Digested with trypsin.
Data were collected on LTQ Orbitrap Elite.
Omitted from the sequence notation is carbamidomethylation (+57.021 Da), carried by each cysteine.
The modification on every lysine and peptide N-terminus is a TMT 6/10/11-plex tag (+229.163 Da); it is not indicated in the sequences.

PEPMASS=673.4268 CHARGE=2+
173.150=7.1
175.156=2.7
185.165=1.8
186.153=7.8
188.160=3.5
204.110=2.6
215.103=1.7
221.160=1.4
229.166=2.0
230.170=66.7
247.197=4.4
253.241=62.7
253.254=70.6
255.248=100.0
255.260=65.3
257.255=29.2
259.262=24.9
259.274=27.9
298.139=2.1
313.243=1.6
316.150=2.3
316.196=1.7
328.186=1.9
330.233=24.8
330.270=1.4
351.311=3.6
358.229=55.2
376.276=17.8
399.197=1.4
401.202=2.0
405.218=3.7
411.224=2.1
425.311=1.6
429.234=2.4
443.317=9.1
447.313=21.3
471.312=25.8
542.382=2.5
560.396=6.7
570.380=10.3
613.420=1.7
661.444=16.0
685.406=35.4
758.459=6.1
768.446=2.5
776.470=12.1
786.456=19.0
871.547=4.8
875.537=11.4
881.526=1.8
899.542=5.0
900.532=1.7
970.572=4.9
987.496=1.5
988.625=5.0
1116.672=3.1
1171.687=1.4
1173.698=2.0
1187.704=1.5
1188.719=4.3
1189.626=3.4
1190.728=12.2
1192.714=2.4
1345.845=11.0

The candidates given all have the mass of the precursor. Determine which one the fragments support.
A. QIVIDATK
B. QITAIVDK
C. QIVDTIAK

Answer: C (QIVDTIAK).

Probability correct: 99%
Peak labels: intact tag (230.170), internal-VDT-18 (298.139), internal-VDT (316.150), internal-IVD (328.186), a1 (330.233), b1 (358.229), y1 (376.276), internal-DTIA (401.202), internal-IVDT (429.234), a2 (443.317), y2 (447.313), b2 (471.312), a3 (542.382), y3 (560.396), b3 (570.380), y4 (661.444), b4 (685.406), y5-18 (758.459), b5-18 (768.446), y5 (776.470), b5 (786.456), a6 (871.547), y6 (875.537), b6-18 (881.526), b6 (899.542), b7 (970.572), y7 (988.625), p (1345.845)